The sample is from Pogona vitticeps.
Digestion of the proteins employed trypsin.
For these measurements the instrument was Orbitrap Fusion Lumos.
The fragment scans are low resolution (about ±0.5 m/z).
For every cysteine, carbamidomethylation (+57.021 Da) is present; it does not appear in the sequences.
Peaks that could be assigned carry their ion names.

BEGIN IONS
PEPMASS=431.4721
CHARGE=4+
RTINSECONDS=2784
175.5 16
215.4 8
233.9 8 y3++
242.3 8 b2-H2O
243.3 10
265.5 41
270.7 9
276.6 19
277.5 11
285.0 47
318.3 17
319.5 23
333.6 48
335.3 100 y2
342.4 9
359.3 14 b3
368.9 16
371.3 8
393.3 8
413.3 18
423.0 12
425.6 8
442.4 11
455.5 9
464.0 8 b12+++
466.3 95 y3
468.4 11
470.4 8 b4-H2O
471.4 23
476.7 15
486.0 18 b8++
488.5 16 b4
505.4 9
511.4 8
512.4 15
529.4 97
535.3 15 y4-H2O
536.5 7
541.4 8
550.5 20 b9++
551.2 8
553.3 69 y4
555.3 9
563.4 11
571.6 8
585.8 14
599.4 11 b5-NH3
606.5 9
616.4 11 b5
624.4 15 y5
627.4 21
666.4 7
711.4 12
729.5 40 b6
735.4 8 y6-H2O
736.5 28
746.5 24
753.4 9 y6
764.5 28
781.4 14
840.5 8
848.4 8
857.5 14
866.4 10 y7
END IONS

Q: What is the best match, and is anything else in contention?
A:
1. KMVEQLKIEASMCR (99%)